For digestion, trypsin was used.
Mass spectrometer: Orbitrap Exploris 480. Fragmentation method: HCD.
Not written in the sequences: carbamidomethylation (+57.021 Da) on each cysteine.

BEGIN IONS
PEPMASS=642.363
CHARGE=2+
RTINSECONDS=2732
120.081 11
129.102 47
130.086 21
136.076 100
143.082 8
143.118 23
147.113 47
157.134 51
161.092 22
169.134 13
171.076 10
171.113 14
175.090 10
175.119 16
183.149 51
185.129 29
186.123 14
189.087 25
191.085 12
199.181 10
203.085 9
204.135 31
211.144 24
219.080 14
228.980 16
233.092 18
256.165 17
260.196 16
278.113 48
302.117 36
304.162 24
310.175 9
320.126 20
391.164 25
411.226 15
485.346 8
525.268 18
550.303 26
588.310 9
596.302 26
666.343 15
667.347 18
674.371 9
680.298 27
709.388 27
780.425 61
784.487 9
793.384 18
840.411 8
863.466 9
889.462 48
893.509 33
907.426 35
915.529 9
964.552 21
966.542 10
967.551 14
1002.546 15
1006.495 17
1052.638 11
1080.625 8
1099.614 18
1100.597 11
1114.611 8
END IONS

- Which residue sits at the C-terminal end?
  Lysine, K.

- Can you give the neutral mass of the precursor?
  The m/z less the proton mass (1.00728), all multiplied by 2, is 1282.711 Da.

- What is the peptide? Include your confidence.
  ALPLSQGVEEIK [99%]

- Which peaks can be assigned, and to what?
  129.102: y1-H2O, 130.086: y1-NH3, 147.113: y1, 157.134: a2, 185.129: b2, 260.196: y2, 550.303: y10++, 674.371: y6, 889.462: y8, 1002.546: y9

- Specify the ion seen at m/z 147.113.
  The ion y1 gives the peak at m/z 147.113; it corresponds to the last residue (K), charge 1+.